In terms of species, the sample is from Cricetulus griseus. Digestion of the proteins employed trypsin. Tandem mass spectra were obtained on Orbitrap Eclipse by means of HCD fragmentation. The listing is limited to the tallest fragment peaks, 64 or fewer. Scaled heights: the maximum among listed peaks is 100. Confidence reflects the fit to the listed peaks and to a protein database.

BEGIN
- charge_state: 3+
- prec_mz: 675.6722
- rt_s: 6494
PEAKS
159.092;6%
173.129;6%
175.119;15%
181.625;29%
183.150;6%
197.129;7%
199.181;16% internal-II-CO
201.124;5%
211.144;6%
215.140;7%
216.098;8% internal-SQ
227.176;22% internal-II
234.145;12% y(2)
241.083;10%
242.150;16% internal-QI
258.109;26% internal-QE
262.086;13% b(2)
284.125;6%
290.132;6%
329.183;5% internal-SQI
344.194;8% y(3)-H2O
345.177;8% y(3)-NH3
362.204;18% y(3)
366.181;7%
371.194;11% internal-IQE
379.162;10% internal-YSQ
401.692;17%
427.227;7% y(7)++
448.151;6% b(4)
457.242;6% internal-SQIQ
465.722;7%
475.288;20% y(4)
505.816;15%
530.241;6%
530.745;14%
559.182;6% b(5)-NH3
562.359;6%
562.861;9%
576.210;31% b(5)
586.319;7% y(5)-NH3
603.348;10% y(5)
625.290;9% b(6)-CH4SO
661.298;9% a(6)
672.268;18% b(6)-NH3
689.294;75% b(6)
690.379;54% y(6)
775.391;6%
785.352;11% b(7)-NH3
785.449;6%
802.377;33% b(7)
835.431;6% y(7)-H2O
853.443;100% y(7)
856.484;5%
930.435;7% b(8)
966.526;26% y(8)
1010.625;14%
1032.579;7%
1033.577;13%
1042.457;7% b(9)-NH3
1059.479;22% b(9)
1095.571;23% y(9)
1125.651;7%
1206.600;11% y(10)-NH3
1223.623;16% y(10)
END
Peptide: NM[Oxidation]ADQIIQEIYSQIQSK (confidence 99%)
Formula: C86H141N23O31S
Explained intensity: 74%
Bonds covered: 13 of 16
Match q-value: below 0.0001
Species: Cricetulus griseus
Precursor neutral mass: 2023.995 Da
Residues the ladder does not order: N1-M2, A3-D4, S16-K17